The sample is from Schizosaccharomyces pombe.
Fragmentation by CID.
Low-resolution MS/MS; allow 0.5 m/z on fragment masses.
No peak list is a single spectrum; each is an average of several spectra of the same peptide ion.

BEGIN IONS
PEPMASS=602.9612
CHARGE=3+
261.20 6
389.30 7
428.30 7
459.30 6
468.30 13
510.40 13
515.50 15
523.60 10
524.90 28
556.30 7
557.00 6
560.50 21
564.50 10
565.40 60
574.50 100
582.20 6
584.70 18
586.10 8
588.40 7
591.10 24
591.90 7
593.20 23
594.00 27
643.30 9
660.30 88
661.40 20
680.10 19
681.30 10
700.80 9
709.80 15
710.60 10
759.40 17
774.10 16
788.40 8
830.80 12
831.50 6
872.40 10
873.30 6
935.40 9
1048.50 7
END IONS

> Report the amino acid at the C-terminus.
Lysine, written K.

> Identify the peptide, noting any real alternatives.
HEYGTSLM(ox)LVGDVQNK
ID confidence: secure

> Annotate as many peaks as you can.
y2 (261.20); y3 (389.30); y6 (660.30); y7 (759.40); y8 (872.40); y9^2+ (510.40); b5 (588.40); b7 (788.40); b8 (935.40); b8^2+ (468.30); b9 (1048.50); b9^2+ (524.90); b10^2+ (574.50); b13^2+ (709.80); b14^2+ (774.10); b15^2+ (830.80); y6-17 (643.30); b10-18^2+ (565.40); b11-18^2+ (594.00); b13-18^2+ (700.80); y6 M+1 (661.40); y8 M+1 (873.30)

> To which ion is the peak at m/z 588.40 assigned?
That's b5 at m/z 588.40, in other words the first 5 residues (HEYGT), charge 1+.